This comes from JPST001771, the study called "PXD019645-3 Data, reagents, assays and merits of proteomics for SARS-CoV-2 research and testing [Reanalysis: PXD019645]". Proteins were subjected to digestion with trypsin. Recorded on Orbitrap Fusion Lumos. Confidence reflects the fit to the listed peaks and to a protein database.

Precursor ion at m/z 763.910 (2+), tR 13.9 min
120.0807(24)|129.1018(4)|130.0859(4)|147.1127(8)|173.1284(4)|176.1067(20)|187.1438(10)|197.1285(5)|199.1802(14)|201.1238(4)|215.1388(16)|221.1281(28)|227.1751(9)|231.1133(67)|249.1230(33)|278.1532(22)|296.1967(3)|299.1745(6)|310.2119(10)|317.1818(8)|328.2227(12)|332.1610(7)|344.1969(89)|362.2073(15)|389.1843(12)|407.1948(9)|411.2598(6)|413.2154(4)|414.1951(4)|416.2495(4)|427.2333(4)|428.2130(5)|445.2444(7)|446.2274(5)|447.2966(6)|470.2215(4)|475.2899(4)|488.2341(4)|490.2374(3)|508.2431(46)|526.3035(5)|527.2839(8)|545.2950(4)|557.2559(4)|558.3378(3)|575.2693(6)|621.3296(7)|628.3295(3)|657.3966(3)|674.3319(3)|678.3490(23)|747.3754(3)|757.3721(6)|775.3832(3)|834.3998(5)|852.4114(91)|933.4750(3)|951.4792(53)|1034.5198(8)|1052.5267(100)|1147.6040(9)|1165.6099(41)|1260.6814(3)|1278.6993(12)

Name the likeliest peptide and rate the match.
FTLLTVSSGITEMK
Estimated probability: 0.99

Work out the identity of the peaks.
1052.5267  y(10)+
852.4114  y(8)+
344.1969  b(3)-H2O+
231.1133  b(2)-H2O+
951.4792  y(9)+
508.2431  y(4)+
1165.6099  y(11)+
249.1230  b(2)+
221.1281  a(2)+
120.0807  immonium F
678.3490  y(6)+
278.1532  y(2)+
215.1388  int TL
362.2073  b(3)+
199.1802  int LL-CO
389.1843  y(3)-H2O+
1278.6993  y(12)+
328.2227  int TLL
187.1438  int TL-CO
310.2119  int TLL-H2O
227.1751  int LL
1147.6040  y(11)-H2O+
407.1948  y(3)+
147.1127  y(1)+
1034.5198  y(10)-H2O+
621.3296  y(5)+
447.2966  a(4)+
834.3998  y(8)-H2O+
197.1285  int TL-H2O
173.1284  int TV-CO
129.1018  y(1)-H2O+
475.2899  b(4)+
130.0859  y(1)-NH3+
201.1238  int TV
747.3754  y(7)-H2O+
933.4750  y(9)-H2O+
490.2374  y(4)-H2O+
657.3966  b(6)-H2O+
1260.6814  y(12)-H2O+